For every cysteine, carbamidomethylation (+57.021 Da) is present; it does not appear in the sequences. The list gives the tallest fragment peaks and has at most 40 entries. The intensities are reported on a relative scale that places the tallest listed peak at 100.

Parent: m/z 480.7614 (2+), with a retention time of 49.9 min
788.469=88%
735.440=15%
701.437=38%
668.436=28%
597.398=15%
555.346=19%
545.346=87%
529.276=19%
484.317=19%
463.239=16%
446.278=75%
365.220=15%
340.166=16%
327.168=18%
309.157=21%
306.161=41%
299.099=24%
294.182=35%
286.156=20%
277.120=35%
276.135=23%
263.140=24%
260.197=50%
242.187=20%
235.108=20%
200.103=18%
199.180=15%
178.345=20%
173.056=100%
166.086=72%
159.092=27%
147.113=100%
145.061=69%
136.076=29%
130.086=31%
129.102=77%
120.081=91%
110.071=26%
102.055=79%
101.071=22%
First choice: [Carbamyl]-ESGVVWLK (prob. 0.90)
Precursor error: +0.6 ppm
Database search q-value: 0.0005
Residues the ladder does not order: G3-V4
Assignments:
| m/z | ion |
|---|---|
| 147.113 | y1 +K |
| 260.197 | y2 +L |
| 446.278 | y3 +W |
| 545.346 | y4 +V |
| 701.437 | y6 +GV |
| 788.469 | y7 +S |
| 173.056 | b1 +[Carbamyl]-E |
| 129.102 | y1-H2O |
| 130.086 | y1-NH3 |
| 242.187 | y2-H2O |
| 299.099 | b3-H2O |
| 145.061 | a1 |
| 286.156 | int VW |
| 102.055 | imm E |
| 159.092 | imm W |

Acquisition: organism=Arabidopsis thaliana. Recorded for this sample: material: whole seedlings; time: 11 days old. Proteins were proteolysed with trypsin. The measurements used Orbitrap Fusion Lumos as the mass spectrometer and HCD for fragmentation.